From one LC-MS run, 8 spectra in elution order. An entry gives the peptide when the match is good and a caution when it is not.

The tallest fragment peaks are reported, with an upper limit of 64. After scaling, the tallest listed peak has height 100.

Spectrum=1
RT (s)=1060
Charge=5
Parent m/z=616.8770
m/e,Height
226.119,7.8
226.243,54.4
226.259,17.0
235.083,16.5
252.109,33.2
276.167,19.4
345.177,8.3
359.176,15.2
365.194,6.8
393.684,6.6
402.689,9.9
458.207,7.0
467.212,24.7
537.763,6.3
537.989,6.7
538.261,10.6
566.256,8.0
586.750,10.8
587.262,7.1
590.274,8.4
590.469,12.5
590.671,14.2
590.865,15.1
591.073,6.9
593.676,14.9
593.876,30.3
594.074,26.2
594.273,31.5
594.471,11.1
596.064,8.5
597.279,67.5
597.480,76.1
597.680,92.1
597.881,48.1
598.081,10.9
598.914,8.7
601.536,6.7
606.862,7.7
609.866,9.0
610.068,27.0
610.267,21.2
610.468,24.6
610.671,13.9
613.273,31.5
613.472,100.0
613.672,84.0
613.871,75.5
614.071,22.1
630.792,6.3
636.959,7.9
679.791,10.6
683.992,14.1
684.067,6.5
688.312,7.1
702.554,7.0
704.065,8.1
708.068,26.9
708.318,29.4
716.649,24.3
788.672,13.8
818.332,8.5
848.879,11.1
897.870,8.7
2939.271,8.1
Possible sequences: {"NHITNHSEPQKPSHDADKKGGS[+79.9663]DDETR": "moderate, 80%", "NHITNHSEPQKPSHDADKKGGSDDET[+79.9663]R": "very weak, 10%"}
Same sequence; the site is what is uncertain.
Ions assigned (best match): {"b2-NH3": 235.083, "b2": 252.109, "y2": 276.167, "b6++": 359.176, "b3": 365.194, "b7-H2O++": 393.684, "b7++": 402.689, "b8-H2O++": 458.207, "b8++": 467.212, "y10-H3PO4++": 537.763, "y10++": 586.750, "p-H3PO4^5": 597.279, "p-H3PO4^5 iso1": 597.480, "p-H3PO4^5 iso2": 597.680, "p-H3PO4^5 iso3": 597.881, "y16+++": 598.914, "p-H2O^5": 613.273, "p-NH3^5": 613.472, "p-NH3^5 iso1": 613.672, "p-NH3^5 iso2": 613.871, "p-NH3^5 iso3": 614.071, "y12-H3PO4++": 630.792, "b17+++": 636.959, "y12++": 679.791, "y13-H3PO4++": 688.312, "y19+++": 716.649, "y21+++": 788.672, "y8-H3PO4": 818.332, "y16-H3PO4++": 848.879, "y16++": 897.870}

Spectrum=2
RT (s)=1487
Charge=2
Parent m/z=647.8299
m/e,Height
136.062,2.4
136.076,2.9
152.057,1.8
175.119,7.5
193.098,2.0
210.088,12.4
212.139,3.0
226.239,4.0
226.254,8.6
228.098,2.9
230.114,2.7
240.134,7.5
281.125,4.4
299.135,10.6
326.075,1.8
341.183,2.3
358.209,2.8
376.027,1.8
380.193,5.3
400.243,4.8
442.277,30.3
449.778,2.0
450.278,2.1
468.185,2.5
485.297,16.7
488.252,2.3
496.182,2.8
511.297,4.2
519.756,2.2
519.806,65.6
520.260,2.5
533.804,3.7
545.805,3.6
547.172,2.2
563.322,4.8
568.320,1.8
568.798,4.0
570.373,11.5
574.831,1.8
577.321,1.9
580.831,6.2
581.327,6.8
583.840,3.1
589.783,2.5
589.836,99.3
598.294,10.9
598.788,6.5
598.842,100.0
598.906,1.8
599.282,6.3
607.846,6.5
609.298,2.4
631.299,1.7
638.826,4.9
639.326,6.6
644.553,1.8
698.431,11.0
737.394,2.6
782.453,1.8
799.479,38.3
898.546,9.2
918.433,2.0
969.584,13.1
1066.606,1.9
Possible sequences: {"ASS[+79.9663]AVTQKPGIR": "very strong, 99%"}
Formula: C51H92N17O20P
Bond coverage: 8 of 11
Ions assigned: {"y1": 175.119, "b3-H3PO4": 228.098, "int. TQ": 230.114, "b4-H3PO4": 299.135, "b3": 326.075, "int. TQK": 358.209, "y7++": 400.243, "y4": 442.277, "y8++": 449.778, "y8++ iso1": 450.278, "a5": 468.185, "y9++": 485.297, "b5": 496.182, "y10-H3PO4++": 519.806, "y11-H3PO4++": 563.322, "y10++": 568.798, "y5": 570.373, "p-H3PO4++": 598.842, "p-H2O++": 638.826, "p-H2O++ iso1": 639.326, "y6": 698.431, "y7-NH3": 782.453, "y7": 799.479, "y8": 898.546, "y9": 969.584}

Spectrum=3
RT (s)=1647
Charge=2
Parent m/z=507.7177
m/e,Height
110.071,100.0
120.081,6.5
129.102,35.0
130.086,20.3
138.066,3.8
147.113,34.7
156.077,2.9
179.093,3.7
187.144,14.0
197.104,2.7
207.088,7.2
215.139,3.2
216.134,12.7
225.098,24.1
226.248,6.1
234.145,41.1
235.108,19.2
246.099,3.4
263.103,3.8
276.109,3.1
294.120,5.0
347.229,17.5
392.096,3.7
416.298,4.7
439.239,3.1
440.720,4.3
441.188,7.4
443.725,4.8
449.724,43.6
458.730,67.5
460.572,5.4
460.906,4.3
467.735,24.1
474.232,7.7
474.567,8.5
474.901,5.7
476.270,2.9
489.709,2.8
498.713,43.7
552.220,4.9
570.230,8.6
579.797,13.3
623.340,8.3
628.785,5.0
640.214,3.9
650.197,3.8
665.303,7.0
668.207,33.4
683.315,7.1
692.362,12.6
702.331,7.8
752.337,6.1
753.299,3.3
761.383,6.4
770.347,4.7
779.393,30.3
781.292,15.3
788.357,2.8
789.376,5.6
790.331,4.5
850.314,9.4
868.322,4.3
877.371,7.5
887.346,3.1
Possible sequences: {"HSS[+79.9663]FELSK": "very strong, 99%"}
Formula: C41H64N11O17P
Bond coverage: 7 of 7
Ions assigned: {"Imm-H": 110.071, "Imm-F": 120.081, "y1-H2O": 129.102, "y1-NH3": 130.086, "y1": 147.113, "a2": 197.104, "b2-H2O": 207.088, "y2-H2O": 216.134, "b2": 225.098, "y2": 234.145, "b3-H3PO4": 294.120, "y3": 347.229, "b3": 392.096, "b4-H3PO4": 441.188, "p-H3PO4++": 458.730, "y4": 476.270, "p-H2O++": 498.713, "b5-H3PO4": 570.230, "y5": 623.340, "a5": 640.214, "b5-H2O": 650.197, "b5": 668.207, "b6-H3PO4": 683.315, "y6-H3PO4": 692.362, "a6": 753.299, "b7-H3PO4": 770.347, "y7-H3PO4": 779.393, "b6": 781.292, "y6": 790.331, "b7-H2O": 850.314, "b7": 868.322, "y7": 877.371}

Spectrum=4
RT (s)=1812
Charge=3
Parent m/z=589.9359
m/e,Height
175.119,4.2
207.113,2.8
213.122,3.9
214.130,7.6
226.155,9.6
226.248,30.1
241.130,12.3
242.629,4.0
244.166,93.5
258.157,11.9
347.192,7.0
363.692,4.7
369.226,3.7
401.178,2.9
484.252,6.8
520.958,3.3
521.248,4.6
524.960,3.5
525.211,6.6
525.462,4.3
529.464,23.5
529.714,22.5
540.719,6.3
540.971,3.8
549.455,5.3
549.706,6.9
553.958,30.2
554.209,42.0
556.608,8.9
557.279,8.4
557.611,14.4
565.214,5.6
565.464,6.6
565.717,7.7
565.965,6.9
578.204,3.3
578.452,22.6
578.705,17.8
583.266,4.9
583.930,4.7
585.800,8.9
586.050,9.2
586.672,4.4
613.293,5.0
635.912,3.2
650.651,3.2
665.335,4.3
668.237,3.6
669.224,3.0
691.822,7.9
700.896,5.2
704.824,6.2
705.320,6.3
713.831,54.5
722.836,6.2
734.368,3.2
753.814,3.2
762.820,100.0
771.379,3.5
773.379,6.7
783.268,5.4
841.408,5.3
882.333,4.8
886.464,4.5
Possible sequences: {"RTS[+79.9663]EDNVLEERDPK": "strong, 95%"}
Formula: C68H115N22O31P
Bond coverage: 6 of 13
Ions assigned: {"y2-H2O": 226.155, "b2-NH3": 241.130, "y2": 244.166, "b2": 258.157, "int. ERD": 401.178, "p-H3PO4+++": 557.279, "p-H3PO4+++ iso1": 557.611, "p-H2O+++": 583.930, "b5": 669.224, "b12-H3PO4++": 713.831, "b12-H2O++": 753.814, "b12++": 762.820, "y6": 773.379, "b6": 783.268, "b7": 882.333, "y7": 886.464}

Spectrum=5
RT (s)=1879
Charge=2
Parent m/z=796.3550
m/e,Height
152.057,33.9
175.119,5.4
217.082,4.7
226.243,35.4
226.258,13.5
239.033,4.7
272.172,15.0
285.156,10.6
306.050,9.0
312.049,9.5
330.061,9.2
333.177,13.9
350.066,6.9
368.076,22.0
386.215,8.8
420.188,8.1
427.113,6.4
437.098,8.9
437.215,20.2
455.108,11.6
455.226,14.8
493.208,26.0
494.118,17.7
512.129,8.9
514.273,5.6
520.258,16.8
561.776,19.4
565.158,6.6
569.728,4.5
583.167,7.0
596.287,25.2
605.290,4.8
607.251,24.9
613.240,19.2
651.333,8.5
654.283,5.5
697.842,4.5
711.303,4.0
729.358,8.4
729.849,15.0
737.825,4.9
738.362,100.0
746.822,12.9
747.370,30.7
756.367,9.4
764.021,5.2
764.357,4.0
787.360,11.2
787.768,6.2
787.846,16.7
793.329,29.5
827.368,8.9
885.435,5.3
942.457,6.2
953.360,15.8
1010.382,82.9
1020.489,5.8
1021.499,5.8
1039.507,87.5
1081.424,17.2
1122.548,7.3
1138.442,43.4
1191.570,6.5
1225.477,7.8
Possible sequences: {"LGNST[+79.9663]PGFSHQNPR": "very strong, 99%"}
Formula: C64H99N22O24P
Bond coverage: 11 of 13
Ions assigned: {"y1": 175.119, "y2": 272.172, "b3": 285.156, "y3": 386.215, "b5-H3PO4": 455.226, "y4": 514.273, "y9++": 520.258, "y10-H3PO4++": 561.776, "y11-H3PO4++": 605.290, "y5": 651.333, "y11++": 654.283, "y12++": 711.303, "y6": 738.362, "p-H3PO4++": 747.370, "b8-H3PO4": 756.367, "p-NH3++": 787.846, "y7": 885.435, "y8": 942.457, "y9-H2O": 1021.499, "y9": 1039.507, "y10-H3PO4": 1122.548}

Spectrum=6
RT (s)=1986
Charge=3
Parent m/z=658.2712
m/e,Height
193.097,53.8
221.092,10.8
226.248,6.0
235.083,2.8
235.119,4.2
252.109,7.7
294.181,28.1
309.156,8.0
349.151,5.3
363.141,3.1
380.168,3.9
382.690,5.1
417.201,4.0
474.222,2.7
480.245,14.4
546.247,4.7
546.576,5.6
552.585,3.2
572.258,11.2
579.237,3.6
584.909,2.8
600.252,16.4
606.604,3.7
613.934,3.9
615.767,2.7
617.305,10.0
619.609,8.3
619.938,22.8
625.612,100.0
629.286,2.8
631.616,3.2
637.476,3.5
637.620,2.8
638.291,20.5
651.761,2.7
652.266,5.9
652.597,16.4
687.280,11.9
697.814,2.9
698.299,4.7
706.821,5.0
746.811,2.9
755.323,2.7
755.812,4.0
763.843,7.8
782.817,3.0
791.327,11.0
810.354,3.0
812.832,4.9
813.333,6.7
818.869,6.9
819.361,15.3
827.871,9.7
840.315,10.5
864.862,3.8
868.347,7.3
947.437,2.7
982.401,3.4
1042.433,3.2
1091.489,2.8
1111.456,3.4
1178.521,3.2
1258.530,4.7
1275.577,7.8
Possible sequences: {"GYQNHPSGSNS[+79.9663]FHGEFK": "very strong, 99%"}
Formula: C83H114N25O30P
Bond coverage: 9 of 16
Ions assigned: {"a2": 193.097, "b2": 221.092, "int. HP": 235.119, "int. NH": 252.109, "y2": 294.181, "y5++": 309.156, "b3": 349.151, "int. QNH": 380.168, "y6++": 382.690, "y7-H3PO4++": 417.201, "y8-H3PO4++": 474.222, "y4": 480.245, "y10-H3PO4++": 546.247, "a5": 572.258, "y15+++": 584.909, "b5": 600.252, "y5": 617.305, "p-H3PO4+++": 625.612, "y12-H3PO4++": 638.291, "p-H2O+++": 652.266, "p-NH3+++": 652.597, "y12++": 687.280, "b13-H3PO4++": 698.299, "y13-H3PO4++": 706.821, "y13-H2O++": 746.811, "y13++": 755.812, "y14-H3PO4++": 763.843, "b15-H3PO4++": 791.327, "y14++": 812.832, "y14++ iso1": 813.333, "y15-H3PO4++": 827.871, "b15++": 840.315, "b16-H3PO4++": 864.862, "y15-NH3++": 868.347, "y8-H3PO4": 947.437, "b10": 1042.433, "y10-H3PO4": 1091.489, "b11-H3PO4": 1111.456, "y11-H3PO4": 1178.521, "b12-H3PO4": 1258.530, "y12-H3PO4": 1275.577}

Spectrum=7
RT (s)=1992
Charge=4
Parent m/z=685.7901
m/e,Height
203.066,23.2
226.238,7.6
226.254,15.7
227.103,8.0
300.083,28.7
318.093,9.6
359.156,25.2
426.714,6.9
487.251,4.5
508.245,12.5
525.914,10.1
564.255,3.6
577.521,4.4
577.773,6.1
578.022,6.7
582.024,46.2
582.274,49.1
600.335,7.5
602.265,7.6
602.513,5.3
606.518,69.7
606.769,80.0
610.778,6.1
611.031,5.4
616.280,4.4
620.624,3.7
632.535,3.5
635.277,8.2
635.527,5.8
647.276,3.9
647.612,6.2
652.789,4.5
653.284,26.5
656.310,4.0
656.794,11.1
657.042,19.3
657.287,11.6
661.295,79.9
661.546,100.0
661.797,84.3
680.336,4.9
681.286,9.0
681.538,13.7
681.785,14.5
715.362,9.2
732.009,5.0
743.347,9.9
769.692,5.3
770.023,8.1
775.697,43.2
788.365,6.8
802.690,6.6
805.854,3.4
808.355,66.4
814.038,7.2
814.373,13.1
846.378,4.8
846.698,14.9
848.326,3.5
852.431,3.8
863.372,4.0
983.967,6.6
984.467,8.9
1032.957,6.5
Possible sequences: {"DSDPPRNS[+79.9663]TDTDKSEYHDLKPEGG": "moderate, 80%", "DSDPPRNST[+79.9663]DTDKSEYHDLKPEGG": "very weak, 15%"}
Same sequence; the site is what is uncertain.
Ions assigned (best match): {"b2": 203.066, "b3-H2O": 300.083, "b3": 318.093, "y4": 359.156, "y8++": 426.714, "y5": 487.251, "y9++": 508.245, "y14+++": 525.914, "y15+++": 564.255, "y6": 600.335, "y21++++": 606.518, "y21++++ iso1": 606.769, "y11++": 616.280, "y22++++": 635.277, "y22++++ iso1": 635.527, "p-H3PO4++++": 661.295, "p-H3PO4++++ iso1": 661.546, "p-H3PO4++++ iso2": 661.797, "y12++": 680.336, "p-H2O++++": 681.286, "p-NH3++++": 681.538, "p-NH3++++ iso1": 681.785, "y7": 715.362, "y14++": 788.365, "y21+++": 808.355, "y22+++": 846.698}

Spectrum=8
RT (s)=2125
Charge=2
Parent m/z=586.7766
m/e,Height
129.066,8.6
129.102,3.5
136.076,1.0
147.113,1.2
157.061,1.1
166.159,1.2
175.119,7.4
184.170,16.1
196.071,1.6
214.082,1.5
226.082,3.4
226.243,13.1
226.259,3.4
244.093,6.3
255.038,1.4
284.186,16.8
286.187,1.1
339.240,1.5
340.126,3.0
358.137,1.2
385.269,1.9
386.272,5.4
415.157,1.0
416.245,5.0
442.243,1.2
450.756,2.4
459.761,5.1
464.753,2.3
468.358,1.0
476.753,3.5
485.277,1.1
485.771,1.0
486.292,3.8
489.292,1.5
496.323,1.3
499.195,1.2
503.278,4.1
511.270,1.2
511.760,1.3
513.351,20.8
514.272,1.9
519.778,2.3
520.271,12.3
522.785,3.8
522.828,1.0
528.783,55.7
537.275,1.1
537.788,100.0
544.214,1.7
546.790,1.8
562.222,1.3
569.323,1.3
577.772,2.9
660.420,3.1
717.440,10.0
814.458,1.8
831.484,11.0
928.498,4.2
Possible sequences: {"S[+79.9663]SSNGFPLKR": "strong, 95%"}
Formula: C47H78N15O18P
Bond coverage: 7 of 9
Ions assigned: {"b2-H3PO4": 157.061, "y1": 175.119, "b3-H3PO4": 244.093, "b2": 255.038, "y2-NH3": 286.187, "int. PLK": 339.240, "b4-H3PO4": 358.137, "b5-H3PO4": 415.157, "y7++": 416.245, "y8-H2O++": 450.756, "y8++": 459.761, "y4-NH3": 496.323, "y9++": 503.278, "y4": 513.351, "p-H3PO4++": 537.788, "b6-H3PO4": 562.222, "p-H2O++": 577.772, "y5": 660.420, "y6": 717.440, "y7-NH3": 814.458, "y7": 831.484}

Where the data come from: This one is from Arabidopsis thaliana. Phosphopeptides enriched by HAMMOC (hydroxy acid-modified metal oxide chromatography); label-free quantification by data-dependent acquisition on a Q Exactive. Sample details: strain: Col-0; genotype: wild type; material: shoot; treatment: abscisic acid (ABA); dose: 50 µM; time: 90 min; extract: phosphopeptide enrichment (HAMMOC). Protease used: trypsin. Instrument used: Q Exactive. Fragmentation used: HCD.